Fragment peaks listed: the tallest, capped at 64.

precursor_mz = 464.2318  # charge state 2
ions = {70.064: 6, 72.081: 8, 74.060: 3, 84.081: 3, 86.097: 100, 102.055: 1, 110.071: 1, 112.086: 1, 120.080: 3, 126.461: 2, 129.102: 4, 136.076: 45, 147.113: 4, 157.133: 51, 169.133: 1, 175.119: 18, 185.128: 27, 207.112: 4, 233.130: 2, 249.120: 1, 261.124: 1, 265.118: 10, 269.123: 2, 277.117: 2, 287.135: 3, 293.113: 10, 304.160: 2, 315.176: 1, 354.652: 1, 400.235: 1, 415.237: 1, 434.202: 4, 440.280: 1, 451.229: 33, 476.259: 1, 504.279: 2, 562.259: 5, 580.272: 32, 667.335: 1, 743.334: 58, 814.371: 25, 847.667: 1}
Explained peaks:
mz,ion
86.097,imm. L/I
102.055,imm. E
112.086,imm. R-NH3
120.080,imm. F
136.076,imm. Y
157.133,a2
175.119,y1
185.128,b2
265.118,YE-CO internal
277.117,EF internal
287.135,y2-NH3
293.113,YE internal
304.160,y2
434.202,y3-NH3
451.229,y3
562.259,y4-H2O
580.272,y4
743.334,y5
814.371,y6
Top candidate: LAYEFER - near certain, 99%
PTMs: none
Calculated mass: 926.4498 Da
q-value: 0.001
Protein match: RRM domain-containing protein (SMACR_06168, A0A8S8ZZ02)
Location: 22-28
Protein's organism: Sordaria macrospora
Observed mass: 926.449 Da
Termini: one end was not made by the enzyme
Residues the ladder does not order: none

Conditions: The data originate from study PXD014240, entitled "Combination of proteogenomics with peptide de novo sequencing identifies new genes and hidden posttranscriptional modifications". Taxon: Sordaria macrospora. Sample details: strain: R19027 (wild type); genotype: wild type; genome: PRJNA391581; material: mycelium; time: 7 days; medium: BMM liquid medium; method: trypsin digestion, pH 8. Protease used: trypsin.